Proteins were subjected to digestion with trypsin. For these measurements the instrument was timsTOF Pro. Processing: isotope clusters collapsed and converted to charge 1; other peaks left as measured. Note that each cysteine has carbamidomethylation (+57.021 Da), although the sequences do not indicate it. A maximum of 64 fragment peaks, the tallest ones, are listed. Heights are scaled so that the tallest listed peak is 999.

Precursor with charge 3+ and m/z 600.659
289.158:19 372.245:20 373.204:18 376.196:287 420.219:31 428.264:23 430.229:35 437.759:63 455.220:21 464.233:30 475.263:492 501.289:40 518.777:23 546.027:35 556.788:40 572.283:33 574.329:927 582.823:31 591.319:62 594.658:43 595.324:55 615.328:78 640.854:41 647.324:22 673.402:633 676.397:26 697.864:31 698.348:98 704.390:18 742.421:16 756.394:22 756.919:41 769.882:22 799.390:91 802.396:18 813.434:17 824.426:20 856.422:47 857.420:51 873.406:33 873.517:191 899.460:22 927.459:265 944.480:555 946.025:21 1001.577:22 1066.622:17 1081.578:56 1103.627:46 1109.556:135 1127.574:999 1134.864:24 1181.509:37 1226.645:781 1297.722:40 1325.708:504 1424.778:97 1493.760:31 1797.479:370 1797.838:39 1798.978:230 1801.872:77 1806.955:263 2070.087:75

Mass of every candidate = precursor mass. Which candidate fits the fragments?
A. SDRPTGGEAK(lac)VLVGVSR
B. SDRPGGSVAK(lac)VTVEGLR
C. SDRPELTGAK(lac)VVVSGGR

The answer is C.

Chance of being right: 0.90
Labelled peaks: 289.158: y3, 376.196: y4, 475.263: y5, 574.329: y6, 673.402: y7, 873.517: y8, 1001.577: y10, 501.289: y10²⁺, 698.348: b6, 799.390: b7, 856.422: b8, 927.459: b9, 464.233: b9²⁺, 1127.574: b10, 1226.645: b11, 1325.708: b12, 1424.778: b13, 756.394: b14²⁺, 813.434: b16²⁺, 428.264: y8-H2O²⁺, 455.220: b9-H2O²⁺, 1109.556: b10-H2O, 704.390: b13-NH3²⁺, 899.460: a9, 1297.722: a12, 594.658: precursor-H2O³⁺, 430.229: int. TGAK(lac), 857.420: b8 isotope